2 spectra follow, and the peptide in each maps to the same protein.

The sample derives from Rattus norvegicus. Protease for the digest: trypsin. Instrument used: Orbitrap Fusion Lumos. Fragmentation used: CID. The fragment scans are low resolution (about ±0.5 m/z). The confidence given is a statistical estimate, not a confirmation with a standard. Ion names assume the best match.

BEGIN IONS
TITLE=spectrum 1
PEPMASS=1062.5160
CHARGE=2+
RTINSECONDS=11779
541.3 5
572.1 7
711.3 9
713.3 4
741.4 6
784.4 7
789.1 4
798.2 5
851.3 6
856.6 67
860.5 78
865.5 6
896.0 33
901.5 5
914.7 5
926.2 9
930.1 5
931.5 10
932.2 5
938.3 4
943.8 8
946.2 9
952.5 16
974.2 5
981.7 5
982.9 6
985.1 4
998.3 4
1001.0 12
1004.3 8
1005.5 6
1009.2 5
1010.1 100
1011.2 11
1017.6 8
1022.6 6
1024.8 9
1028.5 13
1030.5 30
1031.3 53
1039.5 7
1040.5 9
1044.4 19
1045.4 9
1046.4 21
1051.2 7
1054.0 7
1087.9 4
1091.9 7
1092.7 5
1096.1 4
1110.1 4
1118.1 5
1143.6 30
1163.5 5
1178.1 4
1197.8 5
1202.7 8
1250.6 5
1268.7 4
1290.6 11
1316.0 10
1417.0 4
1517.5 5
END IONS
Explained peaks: 741.4 [b4], 856.6 [b5], 860.5 [b13(2+)], 896.0 [b14(2+)], 952.5 [b15(2+)], 1010.1 [b16(2+)], 1028.5 [b7], 1143.6 [b8], 1250.6 [y12-H2O], 1268.7 [y12], 1290.6 [b9]
Likeliest peptide: (tmt)-RLLEDGDDFSLNDALDS
Assignment confidence: 0.99

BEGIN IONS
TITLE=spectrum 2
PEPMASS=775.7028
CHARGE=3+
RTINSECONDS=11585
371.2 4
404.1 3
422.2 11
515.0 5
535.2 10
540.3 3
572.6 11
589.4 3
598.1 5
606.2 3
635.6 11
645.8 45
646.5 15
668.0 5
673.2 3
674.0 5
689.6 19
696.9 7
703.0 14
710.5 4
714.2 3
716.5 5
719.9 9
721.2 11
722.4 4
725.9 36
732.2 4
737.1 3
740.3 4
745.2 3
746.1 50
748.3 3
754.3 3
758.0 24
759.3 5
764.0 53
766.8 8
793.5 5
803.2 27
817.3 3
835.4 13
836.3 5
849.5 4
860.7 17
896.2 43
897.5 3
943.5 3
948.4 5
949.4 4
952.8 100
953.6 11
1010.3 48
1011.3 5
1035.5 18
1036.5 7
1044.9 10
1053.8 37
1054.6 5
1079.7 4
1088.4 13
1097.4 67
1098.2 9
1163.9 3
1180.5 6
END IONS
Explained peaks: 404.1 [y4-H2O], 422.2 [y4], 535.2 [y5], 572.6 [b8(2+)], 645.8 [b9(2+)], 689.6 [b10(2+)], 721.2 [y7], 722.4 [y7 iso1], 746.1 [b11(2+)], 803.2 [b12(2+)], 835.4 [y8], 836.3 [y8 iso1], 860.7 [b13(2+)], 896.2 [b14(2+)], 948.4 [y9], 952.8 [b15(2+)], 1010.3 [b16(2+)], 1035.5 [y10], 1036.5 [y10 iso1], 1053.8 [b17(2+)], 1097.4 [b18(2+)]
Likeliest peptide: (tmt)-RLLEDGDDFSLNDALDSSN
Assignment confidence: 0.99

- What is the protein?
  Keratin, type I cytoskeletal 18 (Krt18, Q5BJY9).

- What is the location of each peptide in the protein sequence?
  RLLEDGDDFSLNDALDS (375-391), RLLEDGDDFSLNDALDSSN (375-393).

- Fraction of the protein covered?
  The coverage comes to 19 of 423 residues, or 4%.